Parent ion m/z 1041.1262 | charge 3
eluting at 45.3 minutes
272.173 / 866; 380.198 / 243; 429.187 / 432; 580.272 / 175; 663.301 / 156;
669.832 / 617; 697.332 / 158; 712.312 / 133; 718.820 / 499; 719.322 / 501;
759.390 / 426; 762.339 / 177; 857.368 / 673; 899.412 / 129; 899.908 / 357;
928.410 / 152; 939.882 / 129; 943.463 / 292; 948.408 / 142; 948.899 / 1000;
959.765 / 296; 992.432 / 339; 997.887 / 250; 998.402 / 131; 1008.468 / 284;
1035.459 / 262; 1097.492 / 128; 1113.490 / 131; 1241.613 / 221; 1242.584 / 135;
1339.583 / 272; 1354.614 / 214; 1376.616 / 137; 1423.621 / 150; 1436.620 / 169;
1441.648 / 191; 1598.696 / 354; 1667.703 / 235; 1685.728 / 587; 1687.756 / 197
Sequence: EDPQARPLEGSSSEDSPPEGQAPPSHS(ph)PR (80%); alternatively EDPQARPLEGSSSEDSPPEGQAPPS(ph)HSPR (5%)
From protein: General transcription factor 3C polypeptide 1 (GTF3C1, Q12789)
Location: 1830-1858
Species: Homo sapiens
Identified fragments (best match): {"272.173": "y2 +PR", "857.368": "y7", "429.187": "y7^2", "928.410": "y8 +A", "1113.490": "y10 +GQ", "1339.583": "y12 +PE", "1436.620": "y13 +P", "718.820": "y13^2", "762.339": "y14^2 +S", "959.765": "y27^3", "697.332": "b6", "1354.614": "b13", "1598.696": "b15 +ED", "1685.728": "b16 +S", "1097.492": "b21^2", "759.390": "y7-H3PO4", "380.198": "y7-H3PO4^2", "1241.613": "y12-H3PO4", "669.832": "y13-H3PO4^2", "1667.703": "b16-H2O", "1376.616": "b27-H3PO4^2", "1008.468": "precursor-H3PO4^3", "1035.459": "precursor-NH3^3", "580.272": "int PPEGQA", "719.322": "y13^2+i"}

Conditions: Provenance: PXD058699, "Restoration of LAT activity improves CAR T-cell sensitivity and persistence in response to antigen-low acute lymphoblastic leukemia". In terms of species, the sample is from Homo sapiens. Sample conditions: strain: Jurkat (CD22BBz CAR clone) co-incubated with NALM6; material: cells; time: 15 min co-incubation; extract: phosphopeptides (TiO2 and Fe-NTA enrichment); fraction: high pH fraction 11. Protease used: trypsin. Which instrument and fragmentation? Q Exactive HF-X and HCD.